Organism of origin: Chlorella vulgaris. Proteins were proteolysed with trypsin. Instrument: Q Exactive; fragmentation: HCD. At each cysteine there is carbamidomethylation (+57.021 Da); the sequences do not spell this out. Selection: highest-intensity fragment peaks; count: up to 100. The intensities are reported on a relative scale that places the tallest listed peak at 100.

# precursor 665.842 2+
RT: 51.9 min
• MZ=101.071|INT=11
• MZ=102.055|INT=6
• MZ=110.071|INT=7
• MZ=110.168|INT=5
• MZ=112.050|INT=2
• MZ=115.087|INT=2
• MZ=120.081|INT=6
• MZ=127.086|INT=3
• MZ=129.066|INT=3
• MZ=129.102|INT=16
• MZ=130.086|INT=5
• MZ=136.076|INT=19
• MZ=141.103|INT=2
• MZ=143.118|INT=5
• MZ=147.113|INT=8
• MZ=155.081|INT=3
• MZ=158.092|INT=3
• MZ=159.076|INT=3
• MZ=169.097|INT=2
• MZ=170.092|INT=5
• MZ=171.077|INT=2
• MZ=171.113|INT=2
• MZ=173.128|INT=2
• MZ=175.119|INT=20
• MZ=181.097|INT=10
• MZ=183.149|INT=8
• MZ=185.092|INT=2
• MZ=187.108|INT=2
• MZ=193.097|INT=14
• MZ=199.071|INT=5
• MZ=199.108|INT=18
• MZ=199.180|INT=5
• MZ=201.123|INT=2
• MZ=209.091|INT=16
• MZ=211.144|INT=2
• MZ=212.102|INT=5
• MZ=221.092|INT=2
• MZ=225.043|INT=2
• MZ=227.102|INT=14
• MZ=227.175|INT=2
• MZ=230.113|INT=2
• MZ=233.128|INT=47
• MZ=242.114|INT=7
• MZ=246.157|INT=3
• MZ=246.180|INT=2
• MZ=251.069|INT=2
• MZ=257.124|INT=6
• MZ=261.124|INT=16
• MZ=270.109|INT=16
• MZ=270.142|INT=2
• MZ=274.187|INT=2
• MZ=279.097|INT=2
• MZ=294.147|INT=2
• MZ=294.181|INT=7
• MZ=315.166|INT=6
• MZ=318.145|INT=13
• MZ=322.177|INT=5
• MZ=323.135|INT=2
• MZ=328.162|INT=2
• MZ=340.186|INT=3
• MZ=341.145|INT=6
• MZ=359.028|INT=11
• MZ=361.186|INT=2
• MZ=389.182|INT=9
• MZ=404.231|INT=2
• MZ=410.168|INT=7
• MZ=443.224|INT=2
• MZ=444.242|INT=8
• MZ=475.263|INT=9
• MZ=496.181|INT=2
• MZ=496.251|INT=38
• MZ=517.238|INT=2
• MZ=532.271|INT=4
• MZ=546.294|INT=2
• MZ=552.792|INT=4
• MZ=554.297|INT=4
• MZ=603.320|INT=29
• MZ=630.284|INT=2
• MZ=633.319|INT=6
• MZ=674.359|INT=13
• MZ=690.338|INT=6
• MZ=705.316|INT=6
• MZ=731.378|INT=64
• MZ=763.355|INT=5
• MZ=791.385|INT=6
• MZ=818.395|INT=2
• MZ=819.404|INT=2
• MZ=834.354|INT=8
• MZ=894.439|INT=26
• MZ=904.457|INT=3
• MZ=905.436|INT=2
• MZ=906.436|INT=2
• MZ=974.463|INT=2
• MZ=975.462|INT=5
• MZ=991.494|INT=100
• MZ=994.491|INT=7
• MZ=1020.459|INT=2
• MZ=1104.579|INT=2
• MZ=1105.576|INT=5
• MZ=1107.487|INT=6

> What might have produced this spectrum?
- EPIPYGAGAASAAR	0.99

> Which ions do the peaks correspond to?
m/z 101.071: int GA-CO
m/z 102.055: a1
m/z 129.066: int GA
m/z 136.076: immonium Y
m/z 158.092: y1-NH3
m/z 159.076: int AS
m/z 175.119: y1
m/z 183.149: int PI-CO
m/z 193.097: int YG-CO
m/z 199.108: a2
m/z 209.091: b2-H2O
m/z 211.144: int PI
m/z 212.102: int AAS-H2O
m/z 221.092: int YG
m/z 227.102: b2
m/z 230.113: int AAS
m/z 233.128: int PY-CO
m/z 246.157: y2
m/z 257.124: int GAGA
m/z 261.124: int PY
m/z 318.145: int PYG
m/z 322.177: b3-H2O
m/z 340.186: b3
m/z 389.182: int PYGA
m/z 475.263: y5
m/z 496.251: y11++
m/z 517.238: int PYGAGA
m/z 546.294: y6
m/z 552.792: y12++
m/z 603.320: y7
m/z 674.359: y8
m/z 731.378: y9
m/z 894.439: y10
m/z 974.463: y11-NH3
m/z 991.494: y11
m/z 1104.579: y12

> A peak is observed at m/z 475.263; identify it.
The peak at m/z 475.263 belongs to y5, i.e. the last 5 residues (ASAAR), charge 1+.

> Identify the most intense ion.
You are looking at y11 at m/z 991.494, which corresponds to the last 11 residues (PYGAGAASAAR), charge 1+.

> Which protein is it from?
Rhodanese domain-containing protein (D9Q98_008717, A0A9D4YU82), residues 45 to 58.